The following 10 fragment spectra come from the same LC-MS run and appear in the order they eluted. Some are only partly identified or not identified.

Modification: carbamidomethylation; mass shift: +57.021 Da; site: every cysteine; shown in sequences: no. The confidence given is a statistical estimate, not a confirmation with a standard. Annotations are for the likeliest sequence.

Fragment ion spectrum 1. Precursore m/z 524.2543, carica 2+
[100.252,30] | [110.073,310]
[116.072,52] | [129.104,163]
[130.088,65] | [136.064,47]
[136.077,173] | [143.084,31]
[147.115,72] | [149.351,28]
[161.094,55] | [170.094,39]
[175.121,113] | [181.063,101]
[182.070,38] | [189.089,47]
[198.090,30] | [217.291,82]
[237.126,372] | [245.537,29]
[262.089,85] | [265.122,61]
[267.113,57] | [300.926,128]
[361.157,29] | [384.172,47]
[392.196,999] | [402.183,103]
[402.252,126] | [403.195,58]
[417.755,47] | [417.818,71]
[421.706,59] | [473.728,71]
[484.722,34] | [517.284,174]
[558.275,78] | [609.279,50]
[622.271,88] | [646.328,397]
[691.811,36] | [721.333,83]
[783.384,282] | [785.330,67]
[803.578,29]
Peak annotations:
y1	175.121
y3	402.252
y4	517.284
y5	646.328
y6	783.384
y6²⁺	392.196
y7²⁺	473.728
b2	265.122
b3	402.183
b3-H2O	384.172
a2	237.126
internal HE	267.113
imm(H)	110.073
imm(Y)	136.077
ID: TYHEDINR (prob. 0.85)
Precursor mass error: +15.2 ppm | Matched intensity: 64% | Taxon: Carnobacterium maltaromaticum | Stretches of unproven order: I6-N7

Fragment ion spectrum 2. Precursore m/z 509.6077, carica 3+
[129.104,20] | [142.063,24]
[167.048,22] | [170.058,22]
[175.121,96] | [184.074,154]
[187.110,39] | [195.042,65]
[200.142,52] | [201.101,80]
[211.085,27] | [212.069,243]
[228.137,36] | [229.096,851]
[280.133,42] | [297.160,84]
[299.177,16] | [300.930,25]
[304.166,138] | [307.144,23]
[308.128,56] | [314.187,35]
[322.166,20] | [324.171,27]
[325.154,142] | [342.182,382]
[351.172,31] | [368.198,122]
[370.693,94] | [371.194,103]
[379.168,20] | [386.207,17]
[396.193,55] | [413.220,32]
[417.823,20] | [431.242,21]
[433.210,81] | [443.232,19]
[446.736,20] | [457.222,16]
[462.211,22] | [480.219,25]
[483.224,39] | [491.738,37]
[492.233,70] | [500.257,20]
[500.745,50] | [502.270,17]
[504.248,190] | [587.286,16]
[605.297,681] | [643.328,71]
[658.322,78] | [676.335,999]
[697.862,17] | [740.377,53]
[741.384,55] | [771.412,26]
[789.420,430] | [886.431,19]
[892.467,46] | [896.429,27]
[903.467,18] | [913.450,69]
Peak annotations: no ion series assigned
ID: unidentified

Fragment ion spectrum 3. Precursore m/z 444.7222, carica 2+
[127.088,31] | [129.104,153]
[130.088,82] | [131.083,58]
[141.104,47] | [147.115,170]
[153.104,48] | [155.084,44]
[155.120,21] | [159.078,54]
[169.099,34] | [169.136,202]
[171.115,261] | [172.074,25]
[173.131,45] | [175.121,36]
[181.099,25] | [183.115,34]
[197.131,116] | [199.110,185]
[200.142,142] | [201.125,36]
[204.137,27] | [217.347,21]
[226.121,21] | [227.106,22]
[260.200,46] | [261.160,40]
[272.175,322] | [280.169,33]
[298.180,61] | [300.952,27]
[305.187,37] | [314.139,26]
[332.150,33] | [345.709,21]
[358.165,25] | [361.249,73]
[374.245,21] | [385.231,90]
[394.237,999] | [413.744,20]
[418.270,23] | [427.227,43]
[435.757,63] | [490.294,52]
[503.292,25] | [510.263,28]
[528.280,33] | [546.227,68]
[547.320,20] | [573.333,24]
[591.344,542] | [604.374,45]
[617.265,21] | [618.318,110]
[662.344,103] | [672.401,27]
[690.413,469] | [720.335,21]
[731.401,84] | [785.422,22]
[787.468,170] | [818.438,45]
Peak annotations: no ion series assigned
ID: unknown

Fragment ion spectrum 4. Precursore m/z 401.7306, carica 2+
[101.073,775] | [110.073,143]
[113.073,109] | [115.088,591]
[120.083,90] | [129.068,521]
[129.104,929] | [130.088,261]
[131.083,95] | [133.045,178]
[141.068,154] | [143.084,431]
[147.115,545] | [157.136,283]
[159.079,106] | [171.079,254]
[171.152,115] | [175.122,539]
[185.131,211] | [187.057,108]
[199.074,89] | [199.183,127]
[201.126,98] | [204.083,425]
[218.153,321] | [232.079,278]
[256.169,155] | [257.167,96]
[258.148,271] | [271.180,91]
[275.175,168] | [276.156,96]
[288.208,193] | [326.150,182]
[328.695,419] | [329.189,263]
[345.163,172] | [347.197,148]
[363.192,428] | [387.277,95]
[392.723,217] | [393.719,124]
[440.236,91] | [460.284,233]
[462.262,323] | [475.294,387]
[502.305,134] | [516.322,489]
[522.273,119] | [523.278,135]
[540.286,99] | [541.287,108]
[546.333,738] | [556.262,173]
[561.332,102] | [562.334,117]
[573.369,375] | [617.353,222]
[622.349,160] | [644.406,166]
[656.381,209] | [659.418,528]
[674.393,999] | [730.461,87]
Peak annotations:
y1	175.122
y2	288.208
y4	516.322
y6	674.393
b2	129.068
y2-NH3	271.180
y6-H2O	656.381
y6-H2O²⁺	328.695
y6-NH3²⁺	329.189
a2	101.073
p-H2O²⁺	392.723
ID: GAGTDIIR (prob. 0.75)
Another precursor seems to contribute: AALASLQK, 2+, precursor 401.25. Ions: b2 143.084, y1 147.115, b3 256.169, y2 275.175, y4 475.294, y5 546.333, y6 659.418, y7 730.461

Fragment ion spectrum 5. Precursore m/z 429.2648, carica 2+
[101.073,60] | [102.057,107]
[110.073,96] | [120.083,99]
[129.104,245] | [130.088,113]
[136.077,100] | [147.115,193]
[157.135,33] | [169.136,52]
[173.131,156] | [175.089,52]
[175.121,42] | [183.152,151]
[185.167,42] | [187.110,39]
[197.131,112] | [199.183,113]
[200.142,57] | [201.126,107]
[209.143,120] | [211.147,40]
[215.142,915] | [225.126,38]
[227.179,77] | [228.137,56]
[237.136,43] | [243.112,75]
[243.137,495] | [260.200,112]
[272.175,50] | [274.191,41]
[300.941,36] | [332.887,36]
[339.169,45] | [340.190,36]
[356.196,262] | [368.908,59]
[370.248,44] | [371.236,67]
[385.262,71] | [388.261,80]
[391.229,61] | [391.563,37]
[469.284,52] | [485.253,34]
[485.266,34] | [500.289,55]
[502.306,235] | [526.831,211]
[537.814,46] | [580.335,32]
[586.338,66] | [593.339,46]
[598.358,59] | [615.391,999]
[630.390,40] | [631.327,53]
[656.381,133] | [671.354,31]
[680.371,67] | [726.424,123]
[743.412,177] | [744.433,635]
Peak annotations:
y1	147.115
y2	260.200
y3	388.261
y4	502.306
y5	615.391
y6	744.433
b2	243.137
y1-H2O	129.104
y1-NH3	130.088
y3-H2O	370.248
y3-NH3	371.236
y5-NH3	598.358
y6-H2O	726.424
b2-H2O	225.126
a2	215.142
internal LN-CO	200.142
internal LN	228.137
internal NQ	243.112
internal LNQ	356.196
internal LNQL	469.284
imm(Q)	101.073
imm(E)	102.057
ID: LELNQLK (prob. 0.95)
Precursor mass error: +15.4 ppm | Matched intensity: 63% | Stretches of unproven order: none

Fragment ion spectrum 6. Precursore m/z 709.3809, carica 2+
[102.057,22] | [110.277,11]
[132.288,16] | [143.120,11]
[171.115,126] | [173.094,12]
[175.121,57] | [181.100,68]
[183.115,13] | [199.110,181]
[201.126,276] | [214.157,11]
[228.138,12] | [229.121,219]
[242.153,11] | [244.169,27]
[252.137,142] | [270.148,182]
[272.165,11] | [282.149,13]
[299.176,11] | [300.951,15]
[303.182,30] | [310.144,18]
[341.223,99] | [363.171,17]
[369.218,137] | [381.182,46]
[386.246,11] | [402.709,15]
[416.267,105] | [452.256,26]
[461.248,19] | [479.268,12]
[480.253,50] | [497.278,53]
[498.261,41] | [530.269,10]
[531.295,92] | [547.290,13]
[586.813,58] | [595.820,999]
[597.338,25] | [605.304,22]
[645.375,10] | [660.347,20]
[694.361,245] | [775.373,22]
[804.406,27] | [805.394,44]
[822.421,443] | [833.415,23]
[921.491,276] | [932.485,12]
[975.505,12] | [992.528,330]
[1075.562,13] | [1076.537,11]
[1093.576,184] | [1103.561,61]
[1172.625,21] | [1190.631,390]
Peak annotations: no ion series assigned
ID: none found

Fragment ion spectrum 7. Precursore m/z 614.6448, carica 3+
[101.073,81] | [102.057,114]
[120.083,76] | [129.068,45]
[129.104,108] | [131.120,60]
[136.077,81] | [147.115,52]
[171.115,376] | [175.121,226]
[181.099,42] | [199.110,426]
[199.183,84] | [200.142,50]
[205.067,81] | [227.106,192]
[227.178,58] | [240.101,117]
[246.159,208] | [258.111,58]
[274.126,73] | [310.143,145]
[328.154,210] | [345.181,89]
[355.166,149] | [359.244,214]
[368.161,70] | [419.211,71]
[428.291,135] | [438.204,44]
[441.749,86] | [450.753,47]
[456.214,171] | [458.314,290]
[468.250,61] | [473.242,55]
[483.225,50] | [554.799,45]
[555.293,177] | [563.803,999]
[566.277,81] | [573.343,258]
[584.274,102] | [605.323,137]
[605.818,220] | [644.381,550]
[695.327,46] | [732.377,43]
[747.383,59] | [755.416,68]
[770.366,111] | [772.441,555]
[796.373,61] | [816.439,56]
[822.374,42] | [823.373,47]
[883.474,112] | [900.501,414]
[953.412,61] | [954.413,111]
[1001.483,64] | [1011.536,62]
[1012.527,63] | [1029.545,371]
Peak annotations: no ion series assigned
ID: no peptide assigned

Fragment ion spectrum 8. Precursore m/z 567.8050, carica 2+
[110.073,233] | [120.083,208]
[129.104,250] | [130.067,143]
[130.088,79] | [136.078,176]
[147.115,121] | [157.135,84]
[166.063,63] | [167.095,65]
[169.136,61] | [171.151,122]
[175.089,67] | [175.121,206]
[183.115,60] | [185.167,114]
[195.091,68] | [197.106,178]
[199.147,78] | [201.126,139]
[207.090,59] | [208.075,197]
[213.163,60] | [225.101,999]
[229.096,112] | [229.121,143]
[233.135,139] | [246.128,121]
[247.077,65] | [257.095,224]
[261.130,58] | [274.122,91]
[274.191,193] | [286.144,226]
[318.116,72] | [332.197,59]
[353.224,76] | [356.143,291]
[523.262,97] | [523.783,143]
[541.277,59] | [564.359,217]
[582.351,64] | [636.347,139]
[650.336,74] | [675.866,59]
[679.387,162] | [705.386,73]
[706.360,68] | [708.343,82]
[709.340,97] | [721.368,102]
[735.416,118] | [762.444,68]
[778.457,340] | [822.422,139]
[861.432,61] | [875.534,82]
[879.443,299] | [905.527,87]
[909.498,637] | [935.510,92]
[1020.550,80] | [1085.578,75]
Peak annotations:
y1	175.121
y2	274.191
y5	650.336
y6	721.368
y7	822.422
y8	879.443
y8-H2O	861.432
imm(F)	120.083
ID: AAIGTANFDVR (prob. 0.90)
Precursor mass error: +11.0 ppm | Matched intensity: 14% | Taxon: Carnobacterium maltaromaticum | Stretches of unproven order: A1-I3, N7-D9
Another precursor seems to contribute: SHMVDIYLR, 2+, precursor 567.30. Ions: b2 225.101, b3 356.143, y4 564.359, y5 679.387, y6 778.457, y7 909.498

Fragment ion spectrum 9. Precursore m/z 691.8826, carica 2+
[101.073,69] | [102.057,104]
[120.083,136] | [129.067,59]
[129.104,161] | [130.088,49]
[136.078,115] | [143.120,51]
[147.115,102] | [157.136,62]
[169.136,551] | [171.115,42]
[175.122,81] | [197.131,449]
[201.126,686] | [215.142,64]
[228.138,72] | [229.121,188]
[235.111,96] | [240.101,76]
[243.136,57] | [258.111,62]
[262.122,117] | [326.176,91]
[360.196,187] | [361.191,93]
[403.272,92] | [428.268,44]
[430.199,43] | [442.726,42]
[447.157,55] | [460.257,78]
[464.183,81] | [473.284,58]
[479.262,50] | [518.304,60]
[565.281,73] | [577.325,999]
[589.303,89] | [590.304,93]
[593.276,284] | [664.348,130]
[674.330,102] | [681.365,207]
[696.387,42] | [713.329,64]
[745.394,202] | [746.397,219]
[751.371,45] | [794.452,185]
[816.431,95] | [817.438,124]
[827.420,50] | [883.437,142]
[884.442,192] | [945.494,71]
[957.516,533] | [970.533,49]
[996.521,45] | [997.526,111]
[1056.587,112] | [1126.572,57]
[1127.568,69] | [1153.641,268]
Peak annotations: no ion series assigned
ID: none found

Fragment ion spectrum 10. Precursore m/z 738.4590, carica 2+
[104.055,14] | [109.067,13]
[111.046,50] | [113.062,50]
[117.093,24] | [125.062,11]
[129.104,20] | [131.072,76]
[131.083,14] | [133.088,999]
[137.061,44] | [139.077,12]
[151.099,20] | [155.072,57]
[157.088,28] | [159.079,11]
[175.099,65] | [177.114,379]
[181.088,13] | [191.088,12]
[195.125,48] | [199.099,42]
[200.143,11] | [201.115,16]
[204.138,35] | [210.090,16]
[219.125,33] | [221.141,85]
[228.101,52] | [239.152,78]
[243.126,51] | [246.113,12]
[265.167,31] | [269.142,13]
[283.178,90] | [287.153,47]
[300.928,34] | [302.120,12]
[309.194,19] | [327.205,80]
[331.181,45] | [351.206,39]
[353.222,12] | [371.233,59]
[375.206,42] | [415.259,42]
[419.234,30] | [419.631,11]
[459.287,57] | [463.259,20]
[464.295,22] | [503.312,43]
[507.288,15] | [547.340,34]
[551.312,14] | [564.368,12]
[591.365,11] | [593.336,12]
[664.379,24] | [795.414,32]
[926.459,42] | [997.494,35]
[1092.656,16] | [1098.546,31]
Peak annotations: no ion series assigned
ID: no peptide assigned

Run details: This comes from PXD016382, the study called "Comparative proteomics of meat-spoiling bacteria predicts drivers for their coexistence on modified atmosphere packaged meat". Protease for the digest: trypsin. Fragmentation was carried out by HCD, with Q Exactive HF-X as the instrument.